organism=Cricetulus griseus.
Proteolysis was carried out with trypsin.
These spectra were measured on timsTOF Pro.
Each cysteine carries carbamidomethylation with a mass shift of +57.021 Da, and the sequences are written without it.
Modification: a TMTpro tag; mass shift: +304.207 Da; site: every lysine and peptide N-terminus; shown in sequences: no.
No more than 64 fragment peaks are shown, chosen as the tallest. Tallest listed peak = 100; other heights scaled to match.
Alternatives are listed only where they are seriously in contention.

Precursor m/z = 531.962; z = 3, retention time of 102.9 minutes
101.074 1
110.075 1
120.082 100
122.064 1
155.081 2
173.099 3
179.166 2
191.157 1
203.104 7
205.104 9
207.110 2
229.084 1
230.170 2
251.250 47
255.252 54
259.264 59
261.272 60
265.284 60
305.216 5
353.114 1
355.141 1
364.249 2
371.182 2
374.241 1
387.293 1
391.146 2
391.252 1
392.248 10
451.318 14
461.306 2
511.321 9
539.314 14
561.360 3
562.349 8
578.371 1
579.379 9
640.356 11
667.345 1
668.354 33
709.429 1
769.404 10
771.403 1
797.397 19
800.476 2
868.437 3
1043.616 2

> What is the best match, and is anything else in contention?
SFEEAFQK
Match probability: 0.99
Runners-up: none close

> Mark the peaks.
Imm-F 120.082
intact tag 305.216
a1 364.249
b1 392.248
y1 451.318
a2 511.321
b2 539.314
y2-NH3 562.349
y2 579.379
a3 640.356
b3 668.354
y3-NH3 709.429
a4 769.404
b4 797.397
b5 868.437

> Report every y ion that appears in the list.
y1 and y2.

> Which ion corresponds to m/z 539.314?
The peak at m/z 539.314 comes from b2, that is, the first 2 residues (SF), charge 1+.

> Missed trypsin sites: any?
Missed sites: 0.